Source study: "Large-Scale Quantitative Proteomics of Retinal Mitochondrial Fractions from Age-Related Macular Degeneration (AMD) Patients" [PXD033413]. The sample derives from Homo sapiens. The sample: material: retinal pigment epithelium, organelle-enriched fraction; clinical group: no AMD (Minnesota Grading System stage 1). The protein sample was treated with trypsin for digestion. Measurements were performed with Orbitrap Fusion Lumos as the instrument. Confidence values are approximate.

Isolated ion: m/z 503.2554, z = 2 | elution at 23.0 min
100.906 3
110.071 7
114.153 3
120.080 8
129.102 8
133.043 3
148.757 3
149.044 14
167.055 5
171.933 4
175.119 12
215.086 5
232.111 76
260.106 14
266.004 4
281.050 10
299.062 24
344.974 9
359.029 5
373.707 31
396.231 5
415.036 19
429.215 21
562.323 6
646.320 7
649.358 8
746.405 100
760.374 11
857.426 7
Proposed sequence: C[+57.0215]VPSLHHR
Reliability: 0.98
Calculated mass: 1004.4974 Da | Backbone bonds with an ion: 4 of 7 | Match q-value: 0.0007 | Protein: Mitochondrial import inner membrane translocase subunit Tim10 B (TIMM10B, Q9Y5J6) | Location: 32-39 | Measured neutral mass: 1004.496 Da
Peak labels:
100.906 3 unknown
110.071 7 immonium H
114.153 3 unknown
120.080 8 unknown
129.102 8 unknown
133.043 3 a1
148.757 3 unknown
149.044 14 unknown
167.055 5 unknown
171.933 4 unknown
175.119 12 y1
215.086 5 unknown
232.111 76 a2
260.106 14 b2
266.004 4 unknown
281.050 10 unknown
299.062 24 unknown
344.974 9 unknown
359.029 5 unknown
373.707 31 y6(2+)
396.231 5 unknown
415.036 19 unknown
429.215 21 unknown
562.323 6 y4
646.320 7 unknown
649.358 8 y5
746.405 100 y6
760.374 11 unknown
857.426 7 unknown